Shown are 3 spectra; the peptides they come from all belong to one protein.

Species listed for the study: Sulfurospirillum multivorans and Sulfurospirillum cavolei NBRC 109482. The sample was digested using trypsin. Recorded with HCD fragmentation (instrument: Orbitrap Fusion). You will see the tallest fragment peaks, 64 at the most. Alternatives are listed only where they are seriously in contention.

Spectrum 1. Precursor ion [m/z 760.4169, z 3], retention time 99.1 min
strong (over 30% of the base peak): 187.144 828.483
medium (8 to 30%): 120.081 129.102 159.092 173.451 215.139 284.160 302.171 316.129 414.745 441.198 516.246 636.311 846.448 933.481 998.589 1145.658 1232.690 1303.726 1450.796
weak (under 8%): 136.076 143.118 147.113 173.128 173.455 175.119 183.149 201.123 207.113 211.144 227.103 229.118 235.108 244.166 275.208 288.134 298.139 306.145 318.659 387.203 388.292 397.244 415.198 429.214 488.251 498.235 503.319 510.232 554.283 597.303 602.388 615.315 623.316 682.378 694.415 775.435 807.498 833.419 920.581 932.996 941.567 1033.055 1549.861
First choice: TISLWEVFASFGLPEVDIKK [high, 99%]
Matched peaks: 120.081 = immonium F, 129.102 = y1-H2O, 147.113 = y1, 159.092 = immonium W, 173.128 = int. IS-CO, 183.149 = int. LP-CO, 187.144 = a2, 201.123 = int. IS, 207.113 = int. SF-CO, 211.144 = int. LP, 215.139 = b2, 227.103 = int. PE, 229.118 = int. EV, 235.108 = int. SF, 275.208 = y2, 284.160 = b3-H2O, 288.134 = int. WE-CO, 302.171 = b3, 306.145 = int. FAS, 316.129 = int. WE, 387.203 = int. SLW, 388.292 = y3, 397.244 = b4-H2O, 414.745 = y7++, 415.198 = int. WEV, 429.214 = int. LWE, 441.198 = int. PEVD, 503.319 = y4, 516.246 = int. SLWE, 554.283 = int. PEVDI, 602.388 = y5, 682.378 = int. PEVDIK, 775.435 = y14++, 828.483 = y7, 932.996 = y16++, 941.567 = y8, 998.589 = y9, 1033.055 = y18++, 1145.658 = y10, 1232.690 = y11, 1303.726 = y12, 1450.796 = y13, 1549.861 = y14

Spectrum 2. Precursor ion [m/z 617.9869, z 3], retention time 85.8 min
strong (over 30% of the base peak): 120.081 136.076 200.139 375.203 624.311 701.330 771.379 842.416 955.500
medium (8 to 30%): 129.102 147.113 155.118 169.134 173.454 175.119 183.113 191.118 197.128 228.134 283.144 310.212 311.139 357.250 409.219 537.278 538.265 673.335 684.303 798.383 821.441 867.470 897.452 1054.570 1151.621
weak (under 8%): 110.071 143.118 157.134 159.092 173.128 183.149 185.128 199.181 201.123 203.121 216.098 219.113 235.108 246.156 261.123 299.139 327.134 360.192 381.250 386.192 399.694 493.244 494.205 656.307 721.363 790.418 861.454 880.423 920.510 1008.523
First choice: NLFYYPVIAFSQYAR [high, 99%]
Matched peaks: 120.081 = immonium F, 136.076 = immonium Y, 157.134 = int. IA-CO, 169.134 = int. PV-CO, 175.119 = y1, 185.128 = int. IA, 191.118 = int. AF-CO, 197.128 = int. PV, 200.139 = a2, 216.098 = int. SQ, 219.113 = int. AF, 228.134 = b2, 235.108 = int. FS, 246.156 = y2, 261.123 = int. YP, 283.144 = int. FY-CO, 299.139 = int. YY-CO, 310.212 = int. PVI, 311.139 = int. FY, 327.134 = int. YY, 360.192 = int. YPV, 375.203 = b3, 381.250 = int. PVIA, 386.192 = y6++, 409.219 = y3, 537.278 = y4, 538.265 = b4, 624.311 = y5, 673.335 = a5, 684.303 = b5-NH3, 701.330 = b5, 771.379 = y6, 798.383 = b6, 842.416 = y7, 880.423 = b7-NH3, 897.452 = b7, 955.500 = y8, 1054.570 = y9, 1151.621 = y10

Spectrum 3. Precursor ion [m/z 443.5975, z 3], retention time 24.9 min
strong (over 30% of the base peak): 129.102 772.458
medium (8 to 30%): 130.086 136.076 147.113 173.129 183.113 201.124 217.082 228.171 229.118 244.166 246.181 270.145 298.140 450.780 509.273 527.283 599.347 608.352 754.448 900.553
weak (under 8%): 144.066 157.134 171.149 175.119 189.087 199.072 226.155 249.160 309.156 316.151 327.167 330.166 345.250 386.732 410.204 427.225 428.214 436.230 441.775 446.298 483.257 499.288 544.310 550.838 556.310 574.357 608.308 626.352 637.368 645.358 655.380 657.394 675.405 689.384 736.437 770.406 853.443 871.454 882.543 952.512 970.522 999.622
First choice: IDTVKPTQTVVK [high, 99%]
Matched peaks: 129.102 = y1-H2O, 130.086 = y1-NH3, 147.113 = y1, 173.129 = y3++, 189.087 = int. DT-CO, 199.072 = int. DT-H2O, 201.124 = a2, 217.082 = int. DT, 226.155 = int. KP, 228.171 = y2-H2O, 229.118 = b2, 246.181 = y2, 298.140 = int. DTV-H2O, 309.156 = int. PTQ-H2O, 316.151 = int. DTV, 327.167 = int. PTQ, 330.166 = b3, 345.250 = y3, 386.732 = y7++, 428.214 = int. PTQT, 441.775 = y8-H2O++, 446.298 = y4, 450.780 = y8++, 527.283 = int. PTQTV, 550.838 = y10++, 574.357 = y5, 599.347 = y11-H2O++, 608.352 = y11++, 626.352 = int. PTQTVV, 657.394 = y6-H2O, 675.405 = y6, 754.448 = y7-H2O, 772.458 = y7, 882.543 = y8-H2O, 900.553 = y8, 999.622 = y9

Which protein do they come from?
FeS oxidoreductase (SMUL_2100, A0AA86AM59, Sulfurospirillum multivorans).

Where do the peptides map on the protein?
IDTVKPTQTVVK (274-285), NLFYYPVIAFSQYAR (418-432), TISLWEVFASFGLPEVDIKK (538-557).

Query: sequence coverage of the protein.
The protein has 787 residues and they cover 47 of them (6%).